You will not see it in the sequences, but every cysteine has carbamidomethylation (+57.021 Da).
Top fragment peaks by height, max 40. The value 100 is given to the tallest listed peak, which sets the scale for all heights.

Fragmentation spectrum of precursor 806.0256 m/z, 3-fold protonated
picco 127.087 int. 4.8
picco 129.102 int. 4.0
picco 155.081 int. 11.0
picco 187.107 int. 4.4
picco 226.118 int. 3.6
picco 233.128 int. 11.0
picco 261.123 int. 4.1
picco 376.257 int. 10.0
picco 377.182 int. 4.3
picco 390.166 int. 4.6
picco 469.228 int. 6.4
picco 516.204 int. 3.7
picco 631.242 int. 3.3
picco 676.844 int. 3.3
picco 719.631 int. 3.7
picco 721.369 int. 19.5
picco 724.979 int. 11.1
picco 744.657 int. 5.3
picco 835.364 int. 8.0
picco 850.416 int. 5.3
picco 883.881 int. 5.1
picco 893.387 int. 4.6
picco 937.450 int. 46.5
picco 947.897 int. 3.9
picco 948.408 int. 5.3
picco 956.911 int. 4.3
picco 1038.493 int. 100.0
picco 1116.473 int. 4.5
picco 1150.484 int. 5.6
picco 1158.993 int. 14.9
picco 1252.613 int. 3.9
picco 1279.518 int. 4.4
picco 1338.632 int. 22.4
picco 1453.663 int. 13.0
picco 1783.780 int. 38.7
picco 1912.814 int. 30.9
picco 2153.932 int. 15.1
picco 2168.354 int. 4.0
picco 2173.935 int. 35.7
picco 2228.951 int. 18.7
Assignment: VSGPYENSEN[Deamidated]SNVTSESEETKK 95%
Cleavages seen: 14 of 21 | Measured neutral mass: 2415.055 Da | Order not fixed by the main ion series: P4-Y5, S8-E9, S11-N12, S17-E19, T20-K22
Peak labels:
* 1038.493 = y9
* 937.450 = y8
* 1783.780 = y16
* 1912.814 = y17
* 1338.632 = y12
* 721.369 = y6
* 1158.993 = y21(2+)
* 1453.663 = y13
* 724.979 = y19(3+)
* 233.128 = internal PY-28
* 155.081 = internal GP
* 376.257 = y3
* 835.364 = y15(2+)
* 469.228 = y8(2+)
* 1150.484 = y21-17(2+)
* 850.416 = y7
* 948.408 = y17-17(2+)
* 883.881 = y16-17(2+)
* 127.087 = internal GP-28
* 390.166 = internal PYE
* 1279.518 = b12
* 187.107 = b2
* 956.911 = y17(2+)
* 261.123 = internal PY
* 129.102 = y1-18
* 947.897 = y17-18(2+)
* 226.118 = b3-18

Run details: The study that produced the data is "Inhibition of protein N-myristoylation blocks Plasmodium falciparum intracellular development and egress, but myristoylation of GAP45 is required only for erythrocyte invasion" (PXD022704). Organism of origin: Plasmodium falciparum 3D7. Saponin-lysed parasites; YnMyr-labelled proteins clicked to AzTB biotin, neutravidin-enriched, reduced, alkylated, on-bead trypsin digested, StageTip desalted; nanoLC C18 50 cm, Q Exactive DDA HCD, label-free quantification. Experimental condition: strain: 3D7; material: schizont-stage parasites (saponin-lysed infected erythrocytes); treatment: vehicle (DMSO); time: 11 hours labelling, 34 to 45 hours post-invasion; medium: RPMI 1640 with Albumax II; extract: YnMyr-labelled proteins, neutravidin enriched. Proteolysis: trypsin. Instrument = Q Exactive.